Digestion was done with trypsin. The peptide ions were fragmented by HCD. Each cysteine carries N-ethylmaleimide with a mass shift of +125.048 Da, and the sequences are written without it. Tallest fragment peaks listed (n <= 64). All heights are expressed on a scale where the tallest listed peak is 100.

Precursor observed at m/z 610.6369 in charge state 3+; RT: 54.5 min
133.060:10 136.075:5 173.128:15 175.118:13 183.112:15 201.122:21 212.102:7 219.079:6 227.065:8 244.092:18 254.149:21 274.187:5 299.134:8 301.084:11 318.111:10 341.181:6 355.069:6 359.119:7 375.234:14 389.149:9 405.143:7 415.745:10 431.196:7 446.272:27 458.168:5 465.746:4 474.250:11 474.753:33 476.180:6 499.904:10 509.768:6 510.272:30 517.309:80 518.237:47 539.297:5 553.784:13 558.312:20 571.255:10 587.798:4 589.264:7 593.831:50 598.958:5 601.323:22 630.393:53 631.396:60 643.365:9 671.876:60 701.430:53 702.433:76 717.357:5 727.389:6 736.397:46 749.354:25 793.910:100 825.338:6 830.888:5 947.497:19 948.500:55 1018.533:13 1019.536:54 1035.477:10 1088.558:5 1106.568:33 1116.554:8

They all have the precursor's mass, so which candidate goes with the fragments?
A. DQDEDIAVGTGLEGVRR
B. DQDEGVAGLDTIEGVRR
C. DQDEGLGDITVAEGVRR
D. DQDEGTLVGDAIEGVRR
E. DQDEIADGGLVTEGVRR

Final answer: B, DQDEGVAGLDTIEGVRR.

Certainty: 99%
Ion assignments:
793.910: y15++
671.876: y13++
593.831: y11++
736.397: y14++
558.312: y10++
244.092: b2+
175.118: y1+
415.745: y7++
643.365: y12++
227.065: b2-NH3+
359.119: b3+
727.389: y14-H2O++